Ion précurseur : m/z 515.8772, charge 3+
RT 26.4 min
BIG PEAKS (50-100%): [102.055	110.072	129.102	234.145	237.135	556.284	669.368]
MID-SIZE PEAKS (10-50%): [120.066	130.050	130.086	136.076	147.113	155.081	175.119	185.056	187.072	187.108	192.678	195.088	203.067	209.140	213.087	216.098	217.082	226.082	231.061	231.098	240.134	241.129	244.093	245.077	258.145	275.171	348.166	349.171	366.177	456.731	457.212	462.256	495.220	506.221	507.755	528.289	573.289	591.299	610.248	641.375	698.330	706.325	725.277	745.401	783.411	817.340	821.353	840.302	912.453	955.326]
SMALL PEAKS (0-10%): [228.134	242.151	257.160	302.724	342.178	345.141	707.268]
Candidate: HVEEDDDDELDSK - 99%
Molecular formula: C61H92N16O31 | Bond coverage: 11 of 12 | Protein match: Rho GDP-dissociation inhibitor 2 (ARHGDIB, P52566) | Location: 9-21 | Species: Homo sapiens | Precursor neutral mass: 1544.610 Da | Stretches of unproven order: H1-V2
Explained peaks: E immonium (102.055), H immonium (110.072), y1-H2O+ (129.102), y1-NH3+ (130.086), y1+ (147.113), int. DS-H2O (185.056), int. DS (203.067), a2+ (209.140), int. ED-CO (217.082), int. DD (231.061), y2+ (234.145), b2+ (237.135), int. ED (245.077), b3-H2O+ (348.166), y3+ (349.171), b3+ (366.177), y4+ (462.256), b4+ (495.220), y5-H2O+ (573.289), y5+ (591.299), b5+ (610.248), y6+ (706.325), b6-H2O+ (707.268), b6+ (725.277), y7+ (821.353), b7+ (840.302), b8+ (955.326)

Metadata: This one is from Homo sapiens. For these spectra the fragmentation method was HCD.